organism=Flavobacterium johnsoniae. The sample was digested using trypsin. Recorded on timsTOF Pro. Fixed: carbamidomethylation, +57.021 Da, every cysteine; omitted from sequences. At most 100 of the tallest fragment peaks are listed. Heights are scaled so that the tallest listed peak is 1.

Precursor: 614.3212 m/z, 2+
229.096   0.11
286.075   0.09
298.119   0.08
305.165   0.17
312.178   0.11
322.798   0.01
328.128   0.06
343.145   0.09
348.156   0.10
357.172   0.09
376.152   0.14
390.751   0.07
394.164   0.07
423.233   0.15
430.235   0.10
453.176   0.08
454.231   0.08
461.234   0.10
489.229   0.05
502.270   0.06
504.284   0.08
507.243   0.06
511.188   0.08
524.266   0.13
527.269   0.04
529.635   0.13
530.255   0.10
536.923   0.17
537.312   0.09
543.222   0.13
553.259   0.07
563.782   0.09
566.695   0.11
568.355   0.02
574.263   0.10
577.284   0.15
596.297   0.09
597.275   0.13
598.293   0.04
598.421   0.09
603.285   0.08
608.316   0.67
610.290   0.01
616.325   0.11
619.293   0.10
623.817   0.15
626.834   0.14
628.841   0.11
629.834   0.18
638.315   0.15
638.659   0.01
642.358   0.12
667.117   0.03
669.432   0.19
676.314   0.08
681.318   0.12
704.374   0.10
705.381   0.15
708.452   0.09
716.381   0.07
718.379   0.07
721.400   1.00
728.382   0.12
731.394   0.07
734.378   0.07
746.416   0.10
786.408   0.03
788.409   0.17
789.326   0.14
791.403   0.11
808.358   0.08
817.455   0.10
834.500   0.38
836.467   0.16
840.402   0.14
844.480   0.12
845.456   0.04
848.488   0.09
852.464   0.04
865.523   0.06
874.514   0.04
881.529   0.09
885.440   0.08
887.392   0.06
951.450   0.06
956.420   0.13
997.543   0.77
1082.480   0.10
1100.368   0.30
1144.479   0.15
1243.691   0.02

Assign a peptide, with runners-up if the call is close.
ETYLLNATFR (99%)

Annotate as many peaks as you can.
{"423.233": "y3", "608.316": "y5", "721.400": "y6", "997.543": "y8", "394.164": "b3", "507.243": "b4", "734.378": "b6", "305.165": "y2-NH3", "704.374": "y6-NH3", "817.455": "y7-NH3", "376.152": "b3-H2O", "489.229": "b4-H2O", "504.284": "int. YLLN"}

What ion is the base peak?
The peak at m/z 721.400 belongs to y6, i.e. the last 6 residues (LNATFR), charge 1+.

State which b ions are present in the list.
b3, b4 and b6.